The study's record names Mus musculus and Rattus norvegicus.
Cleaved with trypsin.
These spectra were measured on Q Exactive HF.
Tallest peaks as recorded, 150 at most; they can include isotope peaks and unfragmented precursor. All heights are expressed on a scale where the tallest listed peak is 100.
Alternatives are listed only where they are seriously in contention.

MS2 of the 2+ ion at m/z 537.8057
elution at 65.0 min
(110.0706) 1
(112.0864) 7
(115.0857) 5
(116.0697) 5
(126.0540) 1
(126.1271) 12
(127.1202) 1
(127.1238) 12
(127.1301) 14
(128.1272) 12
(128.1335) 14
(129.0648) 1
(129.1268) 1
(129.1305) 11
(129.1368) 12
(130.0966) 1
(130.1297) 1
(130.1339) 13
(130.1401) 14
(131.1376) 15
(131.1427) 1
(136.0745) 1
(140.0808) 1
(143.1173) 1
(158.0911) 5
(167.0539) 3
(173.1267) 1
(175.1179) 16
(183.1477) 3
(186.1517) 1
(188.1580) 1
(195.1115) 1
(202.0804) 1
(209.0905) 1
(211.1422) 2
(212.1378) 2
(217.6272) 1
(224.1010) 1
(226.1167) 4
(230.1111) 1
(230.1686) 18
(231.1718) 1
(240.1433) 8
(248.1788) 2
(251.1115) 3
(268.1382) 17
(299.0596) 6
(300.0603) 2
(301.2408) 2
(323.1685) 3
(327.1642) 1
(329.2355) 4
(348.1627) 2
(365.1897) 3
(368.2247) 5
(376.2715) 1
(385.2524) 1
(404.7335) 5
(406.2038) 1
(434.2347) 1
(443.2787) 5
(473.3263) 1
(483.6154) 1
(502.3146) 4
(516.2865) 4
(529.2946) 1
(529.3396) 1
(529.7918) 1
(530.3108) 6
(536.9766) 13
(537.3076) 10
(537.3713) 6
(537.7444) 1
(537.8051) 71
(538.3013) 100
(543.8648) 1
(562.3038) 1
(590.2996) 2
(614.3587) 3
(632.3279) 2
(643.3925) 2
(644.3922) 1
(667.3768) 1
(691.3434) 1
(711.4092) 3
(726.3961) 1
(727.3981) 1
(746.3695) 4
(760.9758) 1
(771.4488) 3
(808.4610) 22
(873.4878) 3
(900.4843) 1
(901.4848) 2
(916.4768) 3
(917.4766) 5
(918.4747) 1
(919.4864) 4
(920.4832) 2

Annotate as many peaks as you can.
p 2+ at 537.8051, cleaved tag at 230.1686, y1 at 175.1179, reporter ion at 131.1376, reporter ion at 127.1301, reporter ion at 128.1335, reporter ion at 130.1401, reporter ion at 130.1339, reporter ion at 128.1272, reporter ion at 129.1368, reporter ion at 126.1271, reporter ion at 127.1238, reporter ion at 129.1305, R-NH3 immonium at 112.0864, b3 at 530.3108, b2 at 443.2787, y1-NH3 at 158.0911, y6 at 746.3695, b1 at 329.2355, a3 at 502.3146, b5 at 771.4488, b4 at 643.3925, y5 at 632.3279, a1 at 301.2408, b6 at 900.4843, cleaved tag isotope at 231.1718, b4 isotope at 644.3922, p-NH3 2+ at 529.2946, p-NH3 2+ isotope at 529.7918, reporter ion at 131.1427, reporter ion at 127.1202, reporter ion at 129.1268, reporter ion at 130.1297

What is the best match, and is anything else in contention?
[TMT6plex]-VNSLQER, 98%

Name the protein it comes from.
Actin-binding protein WASF1 (Wasf1, Q8R5H6, Mus musculus), residues 66 to 72; it is shared, with other genes numbering 1.